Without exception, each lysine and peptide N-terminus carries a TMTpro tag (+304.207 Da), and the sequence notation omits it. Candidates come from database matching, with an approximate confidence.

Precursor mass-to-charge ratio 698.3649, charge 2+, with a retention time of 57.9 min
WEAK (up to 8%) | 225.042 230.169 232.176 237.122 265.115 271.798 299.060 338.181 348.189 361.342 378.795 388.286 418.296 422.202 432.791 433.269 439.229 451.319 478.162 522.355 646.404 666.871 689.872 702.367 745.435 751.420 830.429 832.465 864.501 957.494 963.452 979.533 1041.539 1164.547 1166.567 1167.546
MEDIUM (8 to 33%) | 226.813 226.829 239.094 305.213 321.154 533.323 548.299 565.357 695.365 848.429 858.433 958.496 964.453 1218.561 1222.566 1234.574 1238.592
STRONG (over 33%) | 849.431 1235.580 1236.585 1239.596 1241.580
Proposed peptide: QDFYVTYR (99%)
PTMs: only the fixed ones; Calculated mass: 1394.7155 Da; Error: -0.2 ppm; Explained intensity: 19%; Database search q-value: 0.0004; From protein: histidine kinase (Bd1657, Q6MMH4); Residues: 215-222; Organism: Bdellovibrio bacteriovorus
Peaks accounted for: 848.429 is y6, 548.299 is b2, 695.365 is b3, 858.433 is b4, 305.213 is tag ion, 321.154 is y2-NH3, 957.494 is b5, 422.202 is y3-NH3, 433.269 is b1, 439.229 is y3, 338.181 is y2, 830.429 is y6-H2O, 963.452 is y7

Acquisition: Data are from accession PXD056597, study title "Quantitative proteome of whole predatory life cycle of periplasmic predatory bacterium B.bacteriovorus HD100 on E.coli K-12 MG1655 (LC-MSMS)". Sample species: Bdellovibrio bacteriovorus HD100. For digestion, trypsin was used. The instrument in this experiment was Orbitrap Fusion Lumos.